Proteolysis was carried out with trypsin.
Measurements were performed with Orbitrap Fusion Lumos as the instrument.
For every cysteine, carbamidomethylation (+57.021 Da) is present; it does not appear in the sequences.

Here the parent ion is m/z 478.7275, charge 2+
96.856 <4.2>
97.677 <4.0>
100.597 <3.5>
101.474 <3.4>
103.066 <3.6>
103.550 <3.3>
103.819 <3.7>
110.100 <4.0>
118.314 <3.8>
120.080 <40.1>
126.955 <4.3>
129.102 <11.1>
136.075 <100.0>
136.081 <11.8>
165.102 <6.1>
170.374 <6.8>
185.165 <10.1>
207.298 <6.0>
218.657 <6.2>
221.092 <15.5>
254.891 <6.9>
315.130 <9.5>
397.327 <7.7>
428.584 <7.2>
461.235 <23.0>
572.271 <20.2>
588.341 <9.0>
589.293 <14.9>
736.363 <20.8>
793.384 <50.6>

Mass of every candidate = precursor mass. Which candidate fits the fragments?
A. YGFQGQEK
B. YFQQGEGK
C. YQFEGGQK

YGFQGQEK, labeled A. In terms of matched b and y ions, the counts are 5 for A, 1 for B and 1 for C.

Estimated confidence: almost certain
Peak annotations: 136.08 (immonium Y), 793.38 (y7), 120.08 (immonium F), 461.24 (y4), 736.36 (y6), 572.27 (y5-NH3), 221.09 (b2), 589.29 (y5), 129.10 (y1-H2O), 315.13 (internal GQE)